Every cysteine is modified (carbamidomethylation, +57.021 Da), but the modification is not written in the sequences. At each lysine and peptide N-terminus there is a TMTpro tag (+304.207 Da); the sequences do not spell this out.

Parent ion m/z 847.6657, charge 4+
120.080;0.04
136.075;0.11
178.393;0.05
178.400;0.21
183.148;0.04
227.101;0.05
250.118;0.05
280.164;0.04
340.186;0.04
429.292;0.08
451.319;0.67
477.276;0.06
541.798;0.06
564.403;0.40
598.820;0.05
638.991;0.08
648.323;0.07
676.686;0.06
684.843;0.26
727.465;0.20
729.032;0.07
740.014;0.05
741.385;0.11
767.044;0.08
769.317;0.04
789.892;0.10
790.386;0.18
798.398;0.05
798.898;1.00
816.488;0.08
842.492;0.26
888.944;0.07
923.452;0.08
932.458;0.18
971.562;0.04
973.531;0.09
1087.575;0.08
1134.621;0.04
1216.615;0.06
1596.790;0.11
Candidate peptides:
* LLNGNHENGDLDPTS[Phospho]PLENMDYIK 0.65
* LLNGNHENGDLDPT[Phospho]SPLENMDYIK 0.30
Species: Homo sapiens | Neutral mass: 3386.634 Da
Fragment annotation for the first candidate:
imm(Y)	136.075
PLE internal	340.186
y1	451.319
b6^2+	477.276
b7^2+	541.798
y2	564.403
b8^2+	598.820
b10^2+	684.843
y3	727.465
b11^2+	741.385
b12-H2O^2+	789.892
b12-NH3^2+	790.386
b12^2+	798.898
b5	816.488
y4	842.492
b14-H2O^2+	888.944
b15-H3PO4^2+	932.458
y5	973.531
y6	1087.575
y7	1216.615
b12	1596.790

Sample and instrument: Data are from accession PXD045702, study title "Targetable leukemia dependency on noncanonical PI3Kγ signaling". Origin (species): Homo sapiens. The sample: extract: phosphopeptide enrichment (Fe-NTA). Proteins were digested with trypsin. MS/MS on Orbitrap Fusion Lumos, fragmentation by HCD.